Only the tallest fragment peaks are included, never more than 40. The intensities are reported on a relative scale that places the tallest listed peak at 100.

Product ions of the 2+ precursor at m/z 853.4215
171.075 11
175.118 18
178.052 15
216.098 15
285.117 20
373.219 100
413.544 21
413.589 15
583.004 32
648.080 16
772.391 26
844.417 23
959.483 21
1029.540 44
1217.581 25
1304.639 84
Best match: QSSVSSTASVNLGDPTR (probable)
Modified residues: none
Molecular formula: C68H116N22O29
Monoisotopic mass: 1704.8279 Da
Explained intensity: 68%
Backbone bonds with an ion: 6 of 16
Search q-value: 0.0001
Protein match: Erbin (Erbin, Q80TH2)
Order not fixed by the main ion series: Q1-S2, S3-V4, S5-T7, A8-V10, N11-D14, P15-T16
Matched peaks: y1+ (175.12); y3+ (373.22); y7+ (772.39); y10+ (1029.54); y13+ (1304.64); b2+ (216.10); b3-H2O+ (285.12); precursor-H2O++ (844.42)

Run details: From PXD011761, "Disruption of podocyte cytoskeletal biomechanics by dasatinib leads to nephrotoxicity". The sample was prepared from Mus musculus. Sample details: strain: conditionally immortalized mouse podocyte line; material: differentiated podocytes (cultured cells); treatment: dasatinib; dose: 2 µM; time: 1 h treatment; extract: phosphotyrosine immunoprecipitation, in-gel trypsin digest. Protease used: trypsin. Instrument used: Q Exactive.